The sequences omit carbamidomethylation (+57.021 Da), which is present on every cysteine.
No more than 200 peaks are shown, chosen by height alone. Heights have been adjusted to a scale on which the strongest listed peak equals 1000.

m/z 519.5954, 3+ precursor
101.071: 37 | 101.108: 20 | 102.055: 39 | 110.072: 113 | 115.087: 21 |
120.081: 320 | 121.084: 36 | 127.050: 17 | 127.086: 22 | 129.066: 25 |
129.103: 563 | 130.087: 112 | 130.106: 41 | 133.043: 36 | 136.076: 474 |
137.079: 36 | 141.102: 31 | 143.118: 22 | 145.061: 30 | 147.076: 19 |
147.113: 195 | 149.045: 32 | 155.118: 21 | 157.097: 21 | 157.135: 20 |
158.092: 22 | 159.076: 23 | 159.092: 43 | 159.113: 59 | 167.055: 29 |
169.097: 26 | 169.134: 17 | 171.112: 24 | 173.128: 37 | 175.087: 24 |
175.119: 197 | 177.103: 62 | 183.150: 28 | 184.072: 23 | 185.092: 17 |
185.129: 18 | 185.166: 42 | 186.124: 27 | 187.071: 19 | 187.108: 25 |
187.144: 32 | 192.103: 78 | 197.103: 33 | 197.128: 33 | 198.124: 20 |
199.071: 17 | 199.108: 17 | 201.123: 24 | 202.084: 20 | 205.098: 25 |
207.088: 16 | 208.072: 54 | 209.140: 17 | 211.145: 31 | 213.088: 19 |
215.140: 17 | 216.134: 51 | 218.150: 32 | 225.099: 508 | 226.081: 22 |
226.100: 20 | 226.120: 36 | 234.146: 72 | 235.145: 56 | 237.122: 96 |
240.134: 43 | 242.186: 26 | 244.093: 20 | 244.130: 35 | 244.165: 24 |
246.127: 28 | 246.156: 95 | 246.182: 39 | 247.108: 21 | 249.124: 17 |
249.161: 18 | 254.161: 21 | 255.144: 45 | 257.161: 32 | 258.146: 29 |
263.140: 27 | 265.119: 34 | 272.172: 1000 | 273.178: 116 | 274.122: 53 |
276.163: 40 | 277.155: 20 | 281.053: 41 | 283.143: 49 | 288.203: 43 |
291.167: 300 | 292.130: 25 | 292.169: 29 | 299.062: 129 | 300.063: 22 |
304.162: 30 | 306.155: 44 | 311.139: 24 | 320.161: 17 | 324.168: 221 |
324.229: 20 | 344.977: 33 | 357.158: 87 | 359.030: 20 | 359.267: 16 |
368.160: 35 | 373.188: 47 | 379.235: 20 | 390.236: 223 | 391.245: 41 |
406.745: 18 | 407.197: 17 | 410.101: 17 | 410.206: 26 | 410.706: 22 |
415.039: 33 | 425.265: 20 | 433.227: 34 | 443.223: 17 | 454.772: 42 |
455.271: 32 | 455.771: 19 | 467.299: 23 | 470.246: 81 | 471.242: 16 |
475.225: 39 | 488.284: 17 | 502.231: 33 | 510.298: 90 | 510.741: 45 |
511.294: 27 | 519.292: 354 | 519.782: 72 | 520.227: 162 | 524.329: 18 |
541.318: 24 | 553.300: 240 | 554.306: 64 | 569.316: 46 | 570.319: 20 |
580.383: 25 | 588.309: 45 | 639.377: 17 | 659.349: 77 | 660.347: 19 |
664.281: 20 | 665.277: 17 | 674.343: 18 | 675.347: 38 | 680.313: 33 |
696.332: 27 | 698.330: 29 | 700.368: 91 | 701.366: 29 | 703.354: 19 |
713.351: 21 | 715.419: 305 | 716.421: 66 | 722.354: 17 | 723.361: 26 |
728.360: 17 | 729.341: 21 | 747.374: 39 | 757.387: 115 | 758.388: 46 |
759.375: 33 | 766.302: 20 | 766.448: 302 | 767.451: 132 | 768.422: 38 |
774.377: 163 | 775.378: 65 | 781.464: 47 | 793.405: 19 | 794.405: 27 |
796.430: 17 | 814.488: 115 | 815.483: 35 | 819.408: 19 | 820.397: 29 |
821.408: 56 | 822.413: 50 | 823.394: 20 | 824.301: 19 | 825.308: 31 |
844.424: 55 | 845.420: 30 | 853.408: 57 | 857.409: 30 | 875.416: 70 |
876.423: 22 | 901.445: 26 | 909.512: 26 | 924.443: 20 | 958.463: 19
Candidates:
1. LKENNGGSGFYVGSK | 99%
PTMs: none | Calculated mass: 1555.7631 Da | Share of listed intensity explained: 30% | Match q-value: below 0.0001 | Stretches of unproven order: E3-N5
Labelled peaks:
ion	m/z
imm K	101.108
imm E	102.055
imm F	120.081
imm F isotope	121.084
y1-H2O	129.103
y1-NH3	130.087
y1-H2O isotope	130.106
imm Y	136.076
imm Y isotope	137.079
y1	147.113
int GGS-H2O	184.072
y4-NH3++	187.108
int GGS	202.084
y2-H2O	216.134
int VGS-H2O	226.120
y2	234.146
b2	242.186
int VGS	244.130
y5++	277.155
y3	291.167
int SGF	292.130
y3 isotope	292.169
b6-NH3++	320.161
int GFY	368.160
y4	390.236
int FYV	410.206
y5	553.300
y5 isotope	554.306
b7-NH3	696.332
y6	700.368
y6 isotope	701.366
b7	713.351
y14++	722.354
y7	757.387
y7 isotope	758.388
y8	844.424
y8 isotope	845.420
b9	857.409
y9	901.445
y10	958.463

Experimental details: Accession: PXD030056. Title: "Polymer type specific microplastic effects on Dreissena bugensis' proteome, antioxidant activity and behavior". The biological material was derived from Dreissena rostriformis bugensis. Recorded for this sample: material: digestive gland. Digestion: trypsin. The peptides were measured on Q Exactive HF-X.